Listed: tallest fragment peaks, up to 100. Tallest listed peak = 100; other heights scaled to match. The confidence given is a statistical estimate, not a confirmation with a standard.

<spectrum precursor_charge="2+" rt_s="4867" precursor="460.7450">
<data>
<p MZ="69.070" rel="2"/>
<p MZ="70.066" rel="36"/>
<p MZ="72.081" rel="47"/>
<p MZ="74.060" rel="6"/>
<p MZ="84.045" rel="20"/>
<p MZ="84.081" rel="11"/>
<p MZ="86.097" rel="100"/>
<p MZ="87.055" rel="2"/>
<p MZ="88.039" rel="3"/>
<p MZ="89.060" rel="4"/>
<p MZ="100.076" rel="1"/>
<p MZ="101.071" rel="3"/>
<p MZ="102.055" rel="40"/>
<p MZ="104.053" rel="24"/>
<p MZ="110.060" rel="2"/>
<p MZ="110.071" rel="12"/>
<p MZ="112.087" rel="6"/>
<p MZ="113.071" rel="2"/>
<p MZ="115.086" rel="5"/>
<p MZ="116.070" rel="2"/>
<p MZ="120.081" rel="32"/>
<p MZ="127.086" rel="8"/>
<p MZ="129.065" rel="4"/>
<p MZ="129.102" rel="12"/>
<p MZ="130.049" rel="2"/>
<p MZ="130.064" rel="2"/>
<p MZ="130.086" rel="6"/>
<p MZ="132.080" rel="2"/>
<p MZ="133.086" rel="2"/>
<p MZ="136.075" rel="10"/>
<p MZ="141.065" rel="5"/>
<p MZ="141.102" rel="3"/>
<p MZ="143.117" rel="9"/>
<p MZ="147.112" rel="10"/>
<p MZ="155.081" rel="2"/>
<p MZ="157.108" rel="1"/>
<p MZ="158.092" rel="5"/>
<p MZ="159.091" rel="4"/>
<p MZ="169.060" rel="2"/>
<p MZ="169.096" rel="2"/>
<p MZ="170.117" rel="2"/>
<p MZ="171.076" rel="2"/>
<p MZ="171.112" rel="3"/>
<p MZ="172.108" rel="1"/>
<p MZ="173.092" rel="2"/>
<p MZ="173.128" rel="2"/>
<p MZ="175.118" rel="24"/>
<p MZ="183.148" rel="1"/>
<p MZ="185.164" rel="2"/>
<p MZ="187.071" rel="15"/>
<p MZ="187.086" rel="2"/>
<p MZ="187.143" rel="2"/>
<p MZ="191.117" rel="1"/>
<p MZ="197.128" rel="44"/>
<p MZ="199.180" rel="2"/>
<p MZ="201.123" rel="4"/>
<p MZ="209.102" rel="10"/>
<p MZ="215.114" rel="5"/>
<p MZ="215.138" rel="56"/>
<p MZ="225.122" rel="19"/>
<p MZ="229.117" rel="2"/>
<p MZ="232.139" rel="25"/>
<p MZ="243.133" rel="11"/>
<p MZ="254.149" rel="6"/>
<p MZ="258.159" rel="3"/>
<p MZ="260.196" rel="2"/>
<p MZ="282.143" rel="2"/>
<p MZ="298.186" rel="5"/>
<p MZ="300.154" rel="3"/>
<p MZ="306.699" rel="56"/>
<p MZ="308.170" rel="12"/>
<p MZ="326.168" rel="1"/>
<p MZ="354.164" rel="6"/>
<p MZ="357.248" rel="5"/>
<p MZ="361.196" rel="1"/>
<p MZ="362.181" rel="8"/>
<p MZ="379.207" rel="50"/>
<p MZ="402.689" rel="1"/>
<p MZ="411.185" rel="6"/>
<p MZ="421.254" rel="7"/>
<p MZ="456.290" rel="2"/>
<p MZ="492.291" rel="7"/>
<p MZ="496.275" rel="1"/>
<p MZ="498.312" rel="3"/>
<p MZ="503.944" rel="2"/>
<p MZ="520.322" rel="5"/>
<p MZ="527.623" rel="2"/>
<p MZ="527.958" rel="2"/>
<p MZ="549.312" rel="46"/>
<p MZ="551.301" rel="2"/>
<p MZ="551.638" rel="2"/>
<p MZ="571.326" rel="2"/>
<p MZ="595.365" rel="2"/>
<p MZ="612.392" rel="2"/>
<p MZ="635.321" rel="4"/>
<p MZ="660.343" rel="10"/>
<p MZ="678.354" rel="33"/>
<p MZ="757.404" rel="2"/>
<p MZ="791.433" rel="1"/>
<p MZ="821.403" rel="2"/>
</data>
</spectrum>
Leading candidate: ELEGIFGR (confidence 99%)
PTMs: none | Molecular formula: C41H65N11O13 | Calculated mass: 919.4763 Da | Precursor mass error: -1.0 ppm | Explained intensity: 55% | Cleavages seen: 7 of 7 | From protein: Dual specificity mitogen-activated protein kinase kinase 2 (MAP2K2, A0A671WQD6) | Organism: Sparus aurata | Observed mass: 919.475 Da | Residues the ladder does not order: none
Annotation:
mz,ion
175.12,y1
232.14,y2
379.21,y3
492.29,y4
549.31,y5
678.35,y6
791.43,y7
243.13,b2
157.11,y1-H2O
158.09,y1-NH3
215.11,y2-NH3
361.20,y3-H2O
362.18,y3-NH3
660.34,y6-H2O
225.12,b2-H2O
354.16,b3-H2O
411.19,b4-H2O
102.06,a1
215.14,a2
143.12,internal-GI-CO
169.06,internal-EG-H2O
171.11,internal-GI
187.07,internal-EG
282.14,internal-LEG-H2O
300.15,internal-LEG
84.05,imm(E-H2O)
86.10,imm(L/I)
112.09,imm(R-NH3)
120.08,imm(F)

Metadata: Sampled organism(s): Sparus aurata. The sample: material: skin mucus; treatment: hypoxia. The protease used was trypsin. Instrument | Q Exactive.